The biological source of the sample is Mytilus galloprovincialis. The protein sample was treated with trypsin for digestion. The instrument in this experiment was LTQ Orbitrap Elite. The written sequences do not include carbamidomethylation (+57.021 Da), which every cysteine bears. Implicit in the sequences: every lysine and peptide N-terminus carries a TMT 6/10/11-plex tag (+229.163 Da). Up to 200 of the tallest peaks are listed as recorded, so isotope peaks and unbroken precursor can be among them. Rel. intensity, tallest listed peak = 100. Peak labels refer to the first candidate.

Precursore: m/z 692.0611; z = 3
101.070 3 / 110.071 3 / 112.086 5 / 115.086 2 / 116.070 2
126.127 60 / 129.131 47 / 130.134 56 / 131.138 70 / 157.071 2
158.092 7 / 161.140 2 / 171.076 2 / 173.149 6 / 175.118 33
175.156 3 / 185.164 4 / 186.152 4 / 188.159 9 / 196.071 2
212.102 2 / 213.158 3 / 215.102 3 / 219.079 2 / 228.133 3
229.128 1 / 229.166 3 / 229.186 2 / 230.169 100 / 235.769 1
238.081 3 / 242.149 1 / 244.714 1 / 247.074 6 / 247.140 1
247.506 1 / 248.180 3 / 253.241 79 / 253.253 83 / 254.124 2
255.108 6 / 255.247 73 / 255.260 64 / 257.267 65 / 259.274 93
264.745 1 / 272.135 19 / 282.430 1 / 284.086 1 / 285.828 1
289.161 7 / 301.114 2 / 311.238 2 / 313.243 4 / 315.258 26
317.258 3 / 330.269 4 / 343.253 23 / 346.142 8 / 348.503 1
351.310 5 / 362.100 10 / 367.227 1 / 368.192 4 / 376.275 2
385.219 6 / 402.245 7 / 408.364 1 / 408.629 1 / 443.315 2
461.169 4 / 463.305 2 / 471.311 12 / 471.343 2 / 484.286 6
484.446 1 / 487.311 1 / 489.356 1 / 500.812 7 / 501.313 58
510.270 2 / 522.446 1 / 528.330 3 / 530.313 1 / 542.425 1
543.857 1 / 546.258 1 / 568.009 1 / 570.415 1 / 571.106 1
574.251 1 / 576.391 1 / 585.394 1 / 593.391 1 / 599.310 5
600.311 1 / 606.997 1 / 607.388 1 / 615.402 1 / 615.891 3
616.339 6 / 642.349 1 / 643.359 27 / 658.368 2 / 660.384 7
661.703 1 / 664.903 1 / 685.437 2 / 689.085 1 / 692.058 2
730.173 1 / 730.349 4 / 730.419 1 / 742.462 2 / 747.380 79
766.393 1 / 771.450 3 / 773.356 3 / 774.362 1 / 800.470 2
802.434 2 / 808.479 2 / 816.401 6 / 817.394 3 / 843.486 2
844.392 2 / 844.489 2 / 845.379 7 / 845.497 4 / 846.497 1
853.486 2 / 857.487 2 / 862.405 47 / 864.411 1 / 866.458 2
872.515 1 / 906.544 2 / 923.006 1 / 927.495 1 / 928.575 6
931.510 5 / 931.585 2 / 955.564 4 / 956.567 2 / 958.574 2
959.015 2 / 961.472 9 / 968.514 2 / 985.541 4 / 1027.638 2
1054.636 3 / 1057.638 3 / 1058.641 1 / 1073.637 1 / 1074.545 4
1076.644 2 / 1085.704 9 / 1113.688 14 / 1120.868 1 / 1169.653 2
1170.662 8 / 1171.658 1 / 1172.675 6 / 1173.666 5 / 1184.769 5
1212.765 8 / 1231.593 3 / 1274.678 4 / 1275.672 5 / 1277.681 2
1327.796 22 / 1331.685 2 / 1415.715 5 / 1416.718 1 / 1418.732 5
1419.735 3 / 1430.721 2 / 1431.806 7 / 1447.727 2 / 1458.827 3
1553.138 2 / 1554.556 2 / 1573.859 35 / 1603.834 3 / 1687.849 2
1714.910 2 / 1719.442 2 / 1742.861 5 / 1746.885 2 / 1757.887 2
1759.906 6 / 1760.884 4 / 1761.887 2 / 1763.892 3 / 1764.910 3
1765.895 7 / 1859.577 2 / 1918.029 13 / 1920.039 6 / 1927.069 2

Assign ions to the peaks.
101.070: imm(Q) | 112.086: imm(R-NH3) | 126.127: tag reporter | 129.131: tag reporter | 130.134: tag reporter | 131.138: tag reporter | 158.092: y1-NH3+ | 175.118: y1+ | 230.169: cleaved tag | 272.135: y2-NH3+ | 289.161: y2+ | 301.114: int QGD | 315.258: a1+ | 343.253: b1+ | 346.142: int VN[Deamidated]M | 362.100: int N[Deamidated]MD | 385.219: y3-NH3+ | 402.245: y3+ | 443.315: a2+ | 461.169: int VN[Deamidated]MD | 471.311: b2+ | 484.286: y4-NH3+ | 500.812: b5++ | 501.313: y4+ | 528.330: b3+ | 530.313: int GDK | 570.415: int KLV | 599.310: y5-NH3+ | 600.311: y5-NH3+ iso1 | 616.339: y5+ | 643.359: b4+ | 658.368: int QGDK | 685.437: int DKLV | 692.058: precursor+++ | 730.349: y6-NH3+ | 747.380: y6+ | 802.434: y12++ | 844.392: y7-H2O+ | 845.379: y7-NH3+ | 862.405: y7+ | 866.458: y13++ | 961.472: y8+ | 1085.704: a6+ | 1113.688: b6+ | 1184.769: a7+ | 1212.765: b7+ | 1327.796: b8+ | 1431.806: y10+ | 1458.827: b9+ | 1573.859: b10+

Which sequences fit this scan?
* IQGDKLVN[Deamidated]MDVLNR - 0.99

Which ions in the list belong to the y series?
y1, y2, y3, y4, y5, y6, y7, y8, y10, y12 and y13.